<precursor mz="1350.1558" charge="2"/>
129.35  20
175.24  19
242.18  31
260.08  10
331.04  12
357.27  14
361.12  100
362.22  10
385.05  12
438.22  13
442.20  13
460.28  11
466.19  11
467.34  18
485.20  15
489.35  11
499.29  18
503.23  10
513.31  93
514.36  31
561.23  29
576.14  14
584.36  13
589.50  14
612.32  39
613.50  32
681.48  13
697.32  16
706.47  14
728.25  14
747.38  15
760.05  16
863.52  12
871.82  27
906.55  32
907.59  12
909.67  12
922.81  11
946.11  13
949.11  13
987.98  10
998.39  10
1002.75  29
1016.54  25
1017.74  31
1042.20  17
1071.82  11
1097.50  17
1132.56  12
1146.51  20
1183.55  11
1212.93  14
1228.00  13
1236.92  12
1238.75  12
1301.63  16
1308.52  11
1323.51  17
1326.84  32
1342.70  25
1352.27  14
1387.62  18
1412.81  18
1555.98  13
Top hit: (cam)-VLDGAVC(cam)VLDGNQGVEPQTETVWR
How sure: low, 40%
Interpreted peaks:
* 175.24 = y1
* 242.18 = a2
* 357.27 = a3
* 361.12 = y2
* 362.22 = y2 M+1
* 385.05 = b3
* 442.20 = b4
* 460.28 = y3
* 485.20 = a5
* 513.31 = b5
* 514.36 = b5 M+1
* 561.23 = y4
* 584.36 = a6
* 612.32 = b6
* 1016.54 = y8
* 1301.63 = y11

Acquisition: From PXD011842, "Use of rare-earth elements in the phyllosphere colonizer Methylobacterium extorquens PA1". Sample species: Methylorubrum extorquens PA1. Experimental condition: strain: PA1; material: bacterial cells. Protein digestion was performed with trypsin. Instrument used: Orbitrap Fusion. Fragmentation used: HCD. MS2 resolution: low (0.5 m/z tolerance).